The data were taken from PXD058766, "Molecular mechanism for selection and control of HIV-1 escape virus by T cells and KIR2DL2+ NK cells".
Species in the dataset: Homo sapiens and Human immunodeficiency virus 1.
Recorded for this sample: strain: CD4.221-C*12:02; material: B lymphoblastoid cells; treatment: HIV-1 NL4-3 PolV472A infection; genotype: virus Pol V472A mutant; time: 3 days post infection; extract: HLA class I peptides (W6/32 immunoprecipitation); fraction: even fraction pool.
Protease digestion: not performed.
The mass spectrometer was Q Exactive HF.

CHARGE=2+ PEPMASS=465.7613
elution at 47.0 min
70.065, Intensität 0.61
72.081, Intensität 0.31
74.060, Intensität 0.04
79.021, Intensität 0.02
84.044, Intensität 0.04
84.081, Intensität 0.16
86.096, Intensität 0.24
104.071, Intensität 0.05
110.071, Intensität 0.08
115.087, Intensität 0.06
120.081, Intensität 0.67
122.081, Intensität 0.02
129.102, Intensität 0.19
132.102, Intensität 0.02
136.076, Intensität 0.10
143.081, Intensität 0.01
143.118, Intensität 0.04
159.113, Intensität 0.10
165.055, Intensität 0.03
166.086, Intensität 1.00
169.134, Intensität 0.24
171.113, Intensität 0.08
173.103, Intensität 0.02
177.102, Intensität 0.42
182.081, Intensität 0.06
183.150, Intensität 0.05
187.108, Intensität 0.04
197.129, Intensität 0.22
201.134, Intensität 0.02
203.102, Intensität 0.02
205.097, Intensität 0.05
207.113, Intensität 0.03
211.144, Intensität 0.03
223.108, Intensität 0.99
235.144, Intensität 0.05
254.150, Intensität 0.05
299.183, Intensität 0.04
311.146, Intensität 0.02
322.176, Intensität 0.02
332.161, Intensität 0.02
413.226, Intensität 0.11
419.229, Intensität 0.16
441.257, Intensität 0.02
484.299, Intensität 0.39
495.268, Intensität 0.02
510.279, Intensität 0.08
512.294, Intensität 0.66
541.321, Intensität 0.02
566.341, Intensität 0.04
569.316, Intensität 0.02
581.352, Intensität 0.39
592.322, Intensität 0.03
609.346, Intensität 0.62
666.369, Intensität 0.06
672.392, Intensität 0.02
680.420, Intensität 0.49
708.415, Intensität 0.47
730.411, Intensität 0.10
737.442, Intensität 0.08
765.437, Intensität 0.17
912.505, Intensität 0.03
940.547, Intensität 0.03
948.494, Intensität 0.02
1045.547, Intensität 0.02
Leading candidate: AARNVPVGF (0.99)
Theoretical neutral mass: 929.5083 Da; Share of listed intensity explained: 76%; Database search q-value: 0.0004; From protein: Uracil-DNA glycosylase (UNG, P13051); Organism: Homo sapiens; Neutral mass: 929.508 Da; Residues whose order the peaks leave open: none
Identified fragments: 166.086 [y1], 223.108 [y2], 120.081 [immonium F], 512.294 [b5], 609.346 [b6], 70.065 [immonium P], 680.420 [a7], 708.415 [b7], 484.299 [a5], 581.352 [a6], 72.081 [immonium V], 169.134 [int(VP-CO)], 197.129 [int(VP)], 765.437 [b8], 419.229 [y4], 413.226 [b4], 737.442 [a8], 115.087 [a2], 254.150 [int(PVG)], 205.097 [y2-H2O], 299.183 [b3], 592.322 [b6-NH3], 495.268 [b5-NH3], 322.176 [y3], 441.257 [int(ARNV)], 143.081 [b2]